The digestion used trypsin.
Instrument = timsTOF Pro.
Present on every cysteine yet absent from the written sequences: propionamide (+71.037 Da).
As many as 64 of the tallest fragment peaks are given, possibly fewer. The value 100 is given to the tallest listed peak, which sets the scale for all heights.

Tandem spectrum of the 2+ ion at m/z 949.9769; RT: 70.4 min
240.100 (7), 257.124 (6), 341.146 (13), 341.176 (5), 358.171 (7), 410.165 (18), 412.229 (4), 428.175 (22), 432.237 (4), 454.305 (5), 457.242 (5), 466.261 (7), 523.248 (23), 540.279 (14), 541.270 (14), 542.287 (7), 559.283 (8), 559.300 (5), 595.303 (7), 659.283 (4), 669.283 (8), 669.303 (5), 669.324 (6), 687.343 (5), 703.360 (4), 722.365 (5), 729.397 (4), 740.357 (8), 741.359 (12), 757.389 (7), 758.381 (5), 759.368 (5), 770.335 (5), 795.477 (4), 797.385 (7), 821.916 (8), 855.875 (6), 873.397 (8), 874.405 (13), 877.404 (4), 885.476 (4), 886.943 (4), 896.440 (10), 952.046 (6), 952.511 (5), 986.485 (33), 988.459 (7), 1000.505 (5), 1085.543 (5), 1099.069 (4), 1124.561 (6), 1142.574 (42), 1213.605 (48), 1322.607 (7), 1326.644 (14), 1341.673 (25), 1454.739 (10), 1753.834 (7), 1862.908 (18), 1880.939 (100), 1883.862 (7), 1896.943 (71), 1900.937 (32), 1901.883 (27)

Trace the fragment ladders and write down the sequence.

From precursor m/z 949.9769 and charge 2+, the neutral mass comes to 1897.939 Da.

For the y series, read from the C-terminus and start from water plus a proton (19.018):
y? 466.261: +447.243 = an unresolved gap
y? 595.303: +129.042 = E
y? 758.381: +163.078 = Y
y? 873.397: +115.016 = D
y? 986.485: +113.088 = L/I
y? 1085.543: +99.058 = V
y? 1142.574: +57.031 = G
y? 1213.605: +71.031 = A
y? 1341.673: +128.068 = Q
y? 1454.739: +113.066 = L/I
Final y -> MH+: 444.21 = an unresolved gap

From the N-terminus, the b series, with one proton (1.007) as its origin:
b2 257.124: +256.117 = a mass that would fit Q + Q
b3 358.171: +101.047 = T
b? 757.389: +399.218 = an unresolved gap

The complement of y 1454.739 lies 87.04 from b 358.171: S

That gives [gap 256.117]TSLQAGVLDYE[gap 447.243]; these steps do not settle the rest. L = Leu or Ile.

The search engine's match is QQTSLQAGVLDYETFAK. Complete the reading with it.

256.117 = QQ (calculated 256.117)
447.243 = TFAK (calculated 447.248)
The peptide's calculated mass is 1897.942 Da.

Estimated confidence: almost certain, 99%
Fragment ions:
b2-NH3	240.10
b2	257.12
b3-NH3	341.15
b3	358.17
b4-NH3	428.18
y4	466.26
b5-H2O	540.28
b5-NH3	541.27
y5	595.30
b6-NH3	669.32
b7-NH3	740.36
y6-NH3	741.36
b7	757.39
y6	758.38
b8-NH3	797.39
y15(2+)	821.92
y7	873.40
b9-NH3	896.44
y8	986.49
y9	1085.54
b11-NH3	1124.56
y10	1142.57
y11	1213.61
y12	1341.67
y13	1454.74
y16-NH3	1753.83